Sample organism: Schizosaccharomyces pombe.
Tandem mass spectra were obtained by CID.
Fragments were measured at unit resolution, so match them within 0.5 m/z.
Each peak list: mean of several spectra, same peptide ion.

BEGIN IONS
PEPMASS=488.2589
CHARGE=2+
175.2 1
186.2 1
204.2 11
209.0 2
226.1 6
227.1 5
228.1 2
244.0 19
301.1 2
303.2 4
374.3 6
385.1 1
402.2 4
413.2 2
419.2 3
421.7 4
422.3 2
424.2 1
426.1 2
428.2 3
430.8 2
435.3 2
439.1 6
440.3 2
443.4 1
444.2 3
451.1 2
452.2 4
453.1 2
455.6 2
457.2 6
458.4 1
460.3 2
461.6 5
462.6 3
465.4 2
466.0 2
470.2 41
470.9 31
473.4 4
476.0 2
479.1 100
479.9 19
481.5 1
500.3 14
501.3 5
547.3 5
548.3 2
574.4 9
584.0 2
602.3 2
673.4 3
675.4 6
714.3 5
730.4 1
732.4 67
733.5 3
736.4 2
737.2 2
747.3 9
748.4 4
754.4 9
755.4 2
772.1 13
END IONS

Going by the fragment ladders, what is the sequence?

From precursor m/z 488.2589 and charge 2+, the neutral mass comes to 974.503 Da.

y ladder from the C-terminus, baseline water + proton = 19.018:
y2 204.2: +185.2 = possibly A + N, or G + K/Q
y3 303.2: +99.0 = V
y5 473.4: +170.2 = possibly A + V, or G + L/I
y6 574.4: +101.0 = T
y7 675.4: +101.0 = T
y8 732.4: +57.0 = G
From the last y ion to the whole peptide (MH+): 243.1 = possibly D + K/Q, or E + N, or G + W, or R + S

b ions in order from the N-terminus, measured from a proton (1.007):
b2 244.0: +243.0 = possibly D + K/Q, or E + N, or G + W, or R + S
b3 301.1: +57.1 = G
b4 402.2: +101.1 = T
b6 602.3: +200.1 = possibly A + E, or C + P, or L/I + S, or T + V
b7 673.4: +71.1 = A
MH+ - H2O - last b ion: 284.1 = possibly F + H, or H + M(+15.99), or K/Q + R

b 602.3 plus y 473.4 differs from the neutral mass plus two protons by 99.2 = V

Putting the steps together: {243.0}GTTVAV{185.2}. This is not a full sequence.

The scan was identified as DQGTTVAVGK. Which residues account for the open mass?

243.0 Da is DQ, whose residues add up to 243.086.
185.2 Da is GK, whose residues add up to 185.116.
Its calculated mass is 974.503 Da, and the precursor gives 974.503.

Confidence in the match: 99%
Explained peaks: 479.1 (prec-H2O++), 732.4 (y8), 244.0 (b2), 204.2 (y2), 754.4 (b8-H2O), 574.4 (y6), 226.1 (b2-H2O), 675.4 (y7), 473.4 (y5), 402.2 (b4), 303.2 (y3), 733.5 (y8 isotope), 673.4 (b7), 430.8 (y9++), 301.1 (b3), 602.3 (b6)